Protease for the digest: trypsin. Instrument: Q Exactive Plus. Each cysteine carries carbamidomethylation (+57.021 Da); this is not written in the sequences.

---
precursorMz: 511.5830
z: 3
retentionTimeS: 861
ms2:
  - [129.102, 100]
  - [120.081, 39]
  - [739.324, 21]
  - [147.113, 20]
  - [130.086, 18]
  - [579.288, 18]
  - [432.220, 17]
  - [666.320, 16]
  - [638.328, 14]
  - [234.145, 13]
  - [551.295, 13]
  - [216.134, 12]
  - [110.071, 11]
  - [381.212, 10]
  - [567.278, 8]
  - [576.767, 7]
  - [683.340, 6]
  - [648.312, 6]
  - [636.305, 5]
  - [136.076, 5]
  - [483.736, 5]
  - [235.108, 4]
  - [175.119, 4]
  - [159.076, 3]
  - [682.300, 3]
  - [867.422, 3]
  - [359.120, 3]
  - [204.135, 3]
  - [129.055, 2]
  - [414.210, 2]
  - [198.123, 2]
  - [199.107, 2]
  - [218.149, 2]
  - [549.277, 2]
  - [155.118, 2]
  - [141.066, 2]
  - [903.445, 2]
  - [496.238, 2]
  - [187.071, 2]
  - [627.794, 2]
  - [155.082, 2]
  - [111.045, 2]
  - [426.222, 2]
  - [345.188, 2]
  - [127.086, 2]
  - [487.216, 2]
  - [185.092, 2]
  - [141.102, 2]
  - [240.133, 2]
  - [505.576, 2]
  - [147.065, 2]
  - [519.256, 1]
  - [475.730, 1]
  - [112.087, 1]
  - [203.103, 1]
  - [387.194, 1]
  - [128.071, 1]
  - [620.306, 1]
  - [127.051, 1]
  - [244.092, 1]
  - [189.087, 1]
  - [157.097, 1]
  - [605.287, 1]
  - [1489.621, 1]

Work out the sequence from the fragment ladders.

The precursor appears at m/z 511.5830 with charge 3+; its neutral mass is 1531.727 Da.

With water plus a proton (19.018) as the starting point, the y ladder from the C-terminus reads:
y1 147.113: +128.095 = K
y2 234.145: +87.032 = S
y3 381.212: +147.067 = F
y4 496.238: +115.026 = D
y5 567.278: +71.040 = A
y6 682.300: +115.022 = D
y7 739.324: +57.024 = G
y8 867.422: +128.098 = K
What is left from the last y ion to MH+: 665.31 = an unassigned stretch

b series (read from the N-terminus; start 1.007, a proton):
b ion 345.188: +344.181 = an unassigned stretch
b ion 432.220: +87.032 = S
b ion 579.288: +147.068 = F
b ion 666.320: +87.032 = S

Result: [gap 344.181]SFSKGDADFSK, incomplete where a mass is shown.

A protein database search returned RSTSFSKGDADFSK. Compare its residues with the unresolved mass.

RST weighs 344.181, for the gap of 344.181.
Whole peptide: calculated 1531.727 Da, measured 1531.727.

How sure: 99%
Assignments: 147.113 is y1; 234.145 is y2; 381.212 is y3; 496.238 is y4; 567.278 is y5; 682.300 is y6; 739.324 is y7; 867.422 is y8; 345.188 is b3; 432.220 is b4; 579.288 is b5; 666.320 is b6; 426.222 is b8^2; 483.736 is b9^2; 519.256 is b10^2; 576.767 is b11^2; 129.102 is y1-H2O; 130.086 is y1-NH3; 216.134 is y2-H2O; 636.305 is y12-H2O^2; 414.210 is b4-H2O; 648.312 is b6-H2O; 551.295 is a5; 638.328 is a6; 505.576 is p-H2O^3; 159.076 is int. DA-CO; 187.071 is int. DA; 189.087 is int. ST; 235.108 is int. SF; 244.092 is int. GDA; 359.120 is int. GDAD; 112.087 is imm. R-NH3; 120.081 is imm. F